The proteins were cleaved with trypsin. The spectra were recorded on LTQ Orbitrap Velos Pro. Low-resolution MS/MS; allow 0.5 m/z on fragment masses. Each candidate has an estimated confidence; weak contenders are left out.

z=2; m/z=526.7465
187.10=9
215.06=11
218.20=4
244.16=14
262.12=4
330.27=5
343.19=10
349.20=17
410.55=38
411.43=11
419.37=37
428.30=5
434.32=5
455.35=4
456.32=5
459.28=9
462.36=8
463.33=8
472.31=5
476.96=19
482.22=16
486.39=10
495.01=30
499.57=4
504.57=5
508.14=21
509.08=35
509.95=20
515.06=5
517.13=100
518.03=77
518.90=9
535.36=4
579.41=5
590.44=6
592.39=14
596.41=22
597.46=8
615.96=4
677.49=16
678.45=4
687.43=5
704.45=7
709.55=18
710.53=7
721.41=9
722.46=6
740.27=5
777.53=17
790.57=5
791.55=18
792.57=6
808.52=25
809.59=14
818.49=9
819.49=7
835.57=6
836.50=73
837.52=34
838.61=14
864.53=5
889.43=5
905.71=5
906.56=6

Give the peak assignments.
218.20 (y2 +AK) | 349.20 (y3 +M) | 462.36 (y4 +I) | 590.44 (y5 +Q) | 677.49 (y6 +S) | 791.55 (y7 +N) | 905.71 (y8 +N) | 262.12 (b2 +M[Oxidation]N) | 463.33 (b4 +NS) | 704.45 (b6 +QI) | 835.57 (b7 +M) | 906.56 (b8 +A) | 244.16 (b2-H2O) | 687.43 (b6-NH3) | 818.49 (b7-NH3) | 889.43 (b8-NH3) | 678.45 (y6 isotope) | 792.57 (y7 isotope)

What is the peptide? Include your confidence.
M[Oxidation]NNSQIMAK
P(correct): 0.99
Competing matches: none in contention

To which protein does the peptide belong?
Small ribosomal subunit protein uS3 (rpsC, Q6MSN1, Mycoplasma mycoides), residues 216 to 224.

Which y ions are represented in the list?
y2, y3, y4, y5, y6, y7 and y8.

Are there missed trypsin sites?
Missed cleavages: none.

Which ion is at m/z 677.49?
The identity of the m/z 677.49 peak is y6: the last 6 residues (SQIMAK), charge 1+.